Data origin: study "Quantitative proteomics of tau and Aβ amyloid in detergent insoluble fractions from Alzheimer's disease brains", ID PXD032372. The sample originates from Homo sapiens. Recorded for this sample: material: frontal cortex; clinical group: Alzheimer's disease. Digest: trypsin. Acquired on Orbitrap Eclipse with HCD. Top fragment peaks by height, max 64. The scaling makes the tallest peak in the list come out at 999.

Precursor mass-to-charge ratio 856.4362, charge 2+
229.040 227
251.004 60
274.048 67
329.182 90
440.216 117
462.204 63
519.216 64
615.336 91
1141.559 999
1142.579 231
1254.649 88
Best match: LGASEIM[Oxidation]HAPRSRDR, tentative, 60%
Annotated peaks:
229.040 227 ?
251.004 60 ?
274.048 67 ?
329.182 90 b4
440.216 117 b5-H2O
462.204 63 ?
519.216 64 ?
615.336 91 ?
1141.559 999 y9
1142.579 231 ?
1254.649 88 y10